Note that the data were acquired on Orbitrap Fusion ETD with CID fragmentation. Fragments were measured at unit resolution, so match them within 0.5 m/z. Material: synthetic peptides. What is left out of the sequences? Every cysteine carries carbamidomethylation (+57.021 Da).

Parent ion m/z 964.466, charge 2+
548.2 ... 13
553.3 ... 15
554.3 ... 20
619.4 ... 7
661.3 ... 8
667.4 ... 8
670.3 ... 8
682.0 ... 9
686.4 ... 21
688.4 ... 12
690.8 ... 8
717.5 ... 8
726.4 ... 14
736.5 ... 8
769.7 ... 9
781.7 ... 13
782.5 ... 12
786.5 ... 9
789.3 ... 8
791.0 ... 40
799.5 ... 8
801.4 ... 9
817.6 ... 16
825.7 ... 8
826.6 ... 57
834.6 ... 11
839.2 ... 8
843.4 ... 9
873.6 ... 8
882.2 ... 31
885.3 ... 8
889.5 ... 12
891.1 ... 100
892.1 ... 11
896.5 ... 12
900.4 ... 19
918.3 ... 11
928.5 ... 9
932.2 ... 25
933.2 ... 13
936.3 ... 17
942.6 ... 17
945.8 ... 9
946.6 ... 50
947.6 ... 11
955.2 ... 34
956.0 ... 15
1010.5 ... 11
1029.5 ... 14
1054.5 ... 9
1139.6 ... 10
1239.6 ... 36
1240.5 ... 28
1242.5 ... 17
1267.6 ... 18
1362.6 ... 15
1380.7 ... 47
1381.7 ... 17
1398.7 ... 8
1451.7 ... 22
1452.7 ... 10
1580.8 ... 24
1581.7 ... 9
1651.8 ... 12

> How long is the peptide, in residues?
Peptide length = 17 residues.

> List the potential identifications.
ELSAERPLNEQIAEAEE
Confidence in the match: 0.99

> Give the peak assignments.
{"548.2": "y5", "661.3": "y6", "686.4": "b6", "717.5": "b13-H2O²⁺", "789.3": "y7", "791.0": "b14²⁺ or y14-H2O²⁺", "826.6": "b15²⁺", "843.4": "y15²⁺", "891.1": "b16²⁺ or y16-H2O²⁺", "896.5": "b8", "900.4": "y8-H2O or y16²⁺", "918.3": "y8", "955.2": "precursor-H2O²⁺", "1010.5": "b9", "1139.6": "b10", "1239.6": "a11", "1242.5": "y11", "1267.6": "b11", "1362.6": "b12-H2O", "1380.7": "b12", "1398.7": "y12", "1451.7": "b13", "1452.7": "b13 isotope", "1580.8": "b14", "1651.8": "b15"}

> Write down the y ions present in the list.
y5, y6, y7, y8, y11, y12 and y15.